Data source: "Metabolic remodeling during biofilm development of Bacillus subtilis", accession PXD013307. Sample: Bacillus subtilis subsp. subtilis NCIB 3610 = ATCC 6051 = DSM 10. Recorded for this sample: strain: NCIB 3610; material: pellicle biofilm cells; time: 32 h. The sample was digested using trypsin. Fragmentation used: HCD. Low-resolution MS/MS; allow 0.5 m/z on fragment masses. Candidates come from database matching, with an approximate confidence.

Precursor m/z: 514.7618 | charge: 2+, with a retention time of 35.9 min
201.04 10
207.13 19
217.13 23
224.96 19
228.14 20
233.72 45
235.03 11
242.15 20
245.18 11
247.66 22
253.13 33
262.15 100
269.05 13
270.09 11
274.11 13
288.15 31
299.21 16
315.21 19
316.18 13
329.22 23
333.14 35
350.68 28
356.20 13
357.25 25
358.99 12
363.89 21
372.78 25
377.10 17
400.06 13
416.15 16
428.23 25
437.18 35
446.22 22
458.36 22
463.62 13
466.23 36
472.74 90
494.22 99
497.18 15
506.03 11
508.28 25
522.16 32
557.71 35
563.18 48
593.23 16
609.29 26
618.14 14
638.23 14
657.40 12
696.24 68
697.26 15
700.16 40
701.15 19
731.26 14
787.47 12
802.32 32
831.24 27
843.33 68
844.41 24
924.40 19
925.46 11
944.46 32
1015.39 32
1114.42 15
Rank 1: NAFSYLASR
Confidence in the match: 99%
Calculated monoisotopic mass: 1027.5087 Da
Precursor mass error: +0.3 ppm
Share of listed intensity explained: 23%
Bonds covered: 4 of 8
Peak annotations: y2 (262.15) | y4 (446.22) | y5 (609.29) | y7 (843.33) | y4-H2O (428.23) | y3-H2O or b3-H2O (315.21) | y3 or b3 (333.14) | y6 or b6 (696.24) | y7 13C (844.41)